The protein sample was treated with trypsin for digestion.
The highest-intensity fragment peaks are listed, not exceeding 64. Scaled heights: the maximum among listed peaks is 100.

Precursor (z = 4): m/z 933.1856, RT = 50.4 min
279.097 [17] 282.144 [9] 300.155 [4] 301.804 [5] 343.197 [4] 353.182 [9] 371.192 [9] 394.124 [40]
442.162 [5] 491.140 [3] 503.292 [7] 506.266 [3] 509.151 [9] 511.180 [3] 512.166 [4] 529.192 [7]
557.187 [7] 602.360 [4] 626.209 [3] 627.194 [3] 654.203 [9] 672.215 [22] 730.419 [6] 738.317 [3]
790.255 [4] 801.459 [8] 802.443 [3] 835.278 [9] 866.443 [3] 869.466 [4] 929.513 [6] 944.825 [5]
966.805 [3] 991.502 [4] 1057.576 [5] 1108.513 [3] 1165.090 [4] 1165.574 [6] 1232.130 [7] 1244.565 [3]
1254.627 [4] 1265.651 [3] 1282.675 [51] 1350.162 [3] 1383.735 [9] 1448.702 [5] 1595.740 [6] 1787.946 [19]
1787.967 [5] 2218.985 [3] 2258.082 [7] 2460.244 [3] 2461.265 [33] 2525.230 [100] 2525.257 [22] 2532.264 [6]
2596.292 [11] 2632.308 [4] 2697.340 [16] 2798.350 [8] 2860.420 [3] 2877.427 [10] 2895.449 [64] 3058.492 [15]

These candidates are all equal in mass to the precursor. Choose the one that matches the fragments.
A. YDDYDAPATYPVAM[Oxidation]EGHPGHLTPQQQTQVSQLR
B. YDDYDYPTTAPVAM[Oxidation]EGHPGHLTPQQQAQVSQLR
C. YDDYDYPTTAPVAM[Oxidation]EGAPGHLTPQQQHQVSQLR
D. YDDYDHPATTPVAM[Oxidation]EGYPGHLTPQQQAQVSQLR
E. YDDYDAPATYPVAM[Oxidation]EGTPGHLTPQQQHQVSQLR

It's B: YDDYDYPTTAPVAM[Oxidation]EGHPGHLTPQQQAQVSQLR. Matching b and y ions: 8 for A, 20 for B, 17 for C, 14 for D and 8 for E.

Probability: 0.99
Peaks accounted for: y4 (503.292); y5 (602.360); y6 (730.419); y7 (801.459); y8 (929.513); y9 (1057.576); y11 (1282.675); y12 (1383.735); y16 (1787.946); y20 (2258.082); y23 (2525.257); y24 (2596.292); y25 (2697.340); y27 (2895.449); y28 (3058.492); b2 (279.097); b3 (394.124); b4 (557.187); b5 (672.215); b6 (835.278); y11-NH3 (1265.651); y23-CH4SO (2461.265); y23-NH3++ (1254.627); y27-H2O (2877.427); b5-H2O (654.203); a4 (529.192); internal PTT-H2O (282.144); internal PTT (300.155); internal PTTA (371.192); internal YDY (442.162); internal DDYD (509.151)